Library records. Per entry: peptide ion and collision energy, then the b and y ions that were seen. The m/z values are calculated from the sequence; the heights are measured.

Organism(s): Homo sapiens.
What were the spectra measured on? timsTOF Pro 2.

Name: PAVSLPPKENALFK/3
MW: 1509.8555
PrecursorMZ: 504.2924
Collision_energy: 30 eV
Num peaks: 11
268.166 49 b3
294.181 84 y2
473.771 100 y8++
517.287 61 b10++
522.298 66 y9++
592.345 45 y5
707.409 42 y13++
721.388 52 y6
946.536 21 y8
1043.588 48 y9
1104.605 43 b11

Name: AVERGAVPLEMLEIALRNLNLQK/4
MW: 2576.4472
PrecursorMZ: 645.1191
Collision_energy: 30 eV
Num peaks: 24
275.171 5 y2
388.255 2 y3
390.722 26 b8++
456.257 19 b4
502.298 17 y4
511.785 25 b10++
577.305 20 b11++
584.315 22 b6
591.870 14 y10++
656.391 22 y11++
683.383 100 b7
698.369 17 b13++
712.933 25 y12++
754.911 19 b14++
778.453 22 y13++
842.974 18 y14++
885.526 18 y7
893.520 10 b9
899.516 14 y15++
948.043 19 y16++
1022.563 8 b10
1069.648 13 y9
1153.603 8 b11
1395.730 12 b13

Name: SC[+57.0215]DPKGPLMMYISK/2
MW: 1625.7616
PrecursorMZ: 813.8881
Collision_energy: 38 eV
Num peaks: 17
234.145 48 y2
363.097 60 b3
510.292 29 y4
588.245 18 b5
645.266 46 b6
772.373 35 y6
855.403 100 b8
982.510 46 y8
986.443 20 b9
1039.531 44 y9
1117.484 18 b10
1167.626 23 y10
1264.679 26 y11
1280.547 27 b11
1379.706 36 y12
1393.631 38 b12
1480.663 41 b13

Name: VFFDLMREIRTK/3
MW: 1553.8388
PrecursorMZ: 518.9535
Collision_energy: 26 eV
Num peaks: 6
523.811 45 y8++
581.324 58 y9++
646.388 25 y5
654.350 57 b10++
654.858 84 y10++
728.392 100 y11++

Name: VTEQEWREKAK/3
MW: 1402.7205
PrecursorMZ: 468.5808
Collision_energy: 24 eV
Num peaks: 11
409.238 28 y6++
473.759 44 y7++
475.287 46 y4
537.788 64 y8++
593.796 47 b9++
602.309 100 y9++
629.315 35 b10++
652.833 94 y10++
817.468 35 y6
946.510 23 y7
1074.569 28 y8